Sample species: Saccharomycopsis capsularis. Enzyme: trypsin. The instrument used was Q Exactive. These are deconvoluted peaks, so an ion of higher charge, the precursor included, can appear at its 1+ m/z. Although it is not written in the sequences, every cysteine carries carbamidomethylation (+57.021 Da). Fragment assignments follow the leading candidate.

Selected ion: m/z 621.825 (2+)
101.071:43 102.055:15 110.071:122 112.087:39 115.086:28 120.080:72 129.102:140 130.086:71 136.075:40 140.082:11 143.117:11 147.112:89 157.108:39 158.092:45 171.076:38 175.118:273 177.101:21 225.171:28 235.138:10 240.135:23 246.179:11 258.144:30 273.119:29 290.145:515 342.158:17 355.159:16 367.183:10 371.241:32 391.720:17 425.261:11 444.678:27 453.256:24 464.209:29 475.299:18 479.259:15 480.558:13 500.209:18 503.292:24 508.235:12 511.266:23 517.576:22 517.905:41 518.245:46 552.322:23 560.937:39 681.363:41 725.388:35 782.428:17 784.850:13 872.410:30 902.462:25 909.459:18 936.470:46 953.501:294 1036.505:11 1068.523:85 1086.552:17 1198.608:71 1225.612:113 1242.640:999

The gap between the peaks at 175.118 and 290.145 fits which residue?
Peak-to-peak difference 115.027; matches aspartate (D), residue mass 115.027.

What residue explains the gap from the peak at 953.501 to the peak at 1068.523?
The spacing comes out at 115.022. That corresponds to aspartate (D), residue mass 115.027.

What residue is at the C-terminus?
It is arginine (R).

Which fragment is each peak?
y1 +R	175.118
y2 +D	290.145
y7	872.410
y9 +LT	1086.552
b3 +RLT	371.241
b6 +PQE	725.388
b8 +ID	953.501
b9 +D	1068.523
y1-18	157.108
y1-17	158.092
y2-17	273.119
b8-17	936.470
p	1242.640
internal PQE	355.159
Imm-Q	101.071
Imm-E	102.055
Imm-R-17	112.087

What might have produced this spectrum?
RLTPQEIDDR [99%]

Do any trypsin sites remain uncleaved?
1, on the C-terminal side of R1.

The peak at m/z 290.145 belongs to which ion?
The signal at m/z 290.145 corresponds to y2, namely the last 2 residues (DR), charge 1+.

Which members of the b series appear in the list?
b3, b6, b8 and b9.